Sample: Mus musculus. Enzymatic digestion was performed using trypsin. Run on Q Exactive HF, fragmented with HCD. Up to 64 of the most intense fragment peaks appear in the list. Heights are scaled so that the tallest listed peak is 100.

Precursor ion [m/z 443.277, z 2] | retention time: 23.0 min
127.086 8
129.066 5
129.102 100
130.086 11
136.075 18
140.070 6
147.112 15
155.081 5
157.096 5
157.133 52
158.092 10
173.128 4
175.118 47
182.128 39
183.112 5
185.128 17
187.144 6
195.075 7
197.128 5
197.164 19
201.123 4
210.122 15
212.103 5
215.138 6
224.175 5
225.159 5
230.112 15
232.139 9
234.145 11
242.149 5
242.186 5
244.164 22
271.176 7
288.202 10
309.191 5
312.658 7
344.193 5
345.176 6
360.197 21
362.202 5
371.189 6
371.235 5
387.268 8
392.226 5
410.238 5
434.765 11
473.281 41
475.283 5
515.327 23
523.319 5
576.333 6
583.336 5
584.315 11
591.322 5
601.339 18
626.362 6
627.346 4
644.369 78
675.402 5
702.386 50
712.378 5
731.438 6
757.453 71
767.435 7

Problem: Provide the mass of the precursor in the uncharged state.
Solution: 884.539 Da, obtained as 2 × (m/z − 1.00728).

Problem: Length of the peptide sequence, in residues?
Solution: 7 amino acid residues.

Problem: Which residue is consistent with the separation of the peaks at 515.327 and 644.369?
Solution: Between the peaks lies a gap of 129.042, matching glutamate (E), for which the residue mass is 129.043.

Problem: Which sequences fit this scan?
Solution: KLEQVLR (high, 99%)

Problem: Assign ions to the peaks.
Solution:
644.369 → y5
757.453 → y6
175.118 → y1
515.327 → y4
434.765 → precursor-17^2+
158.092 → y1-17
288.202 → y2
387.268 → y3
271.176 → y2-17
626.362 → y5-18
371.189 → int LEQ
225.159 → b2-17
224.175 → b2-18
242.186 → b2
627.346 → y5-17

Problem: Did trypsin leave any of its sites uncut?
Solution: Total missed: 1 (after K1).

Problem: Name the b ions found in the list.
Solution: b2.

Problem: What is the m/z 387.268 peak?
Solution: The ion observed at m/z 387.268 is y3. It represents the last 3 residues (VLR), charge 1+.

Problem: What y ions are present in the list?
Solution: y1, y2, y3, y4, y5 and y6.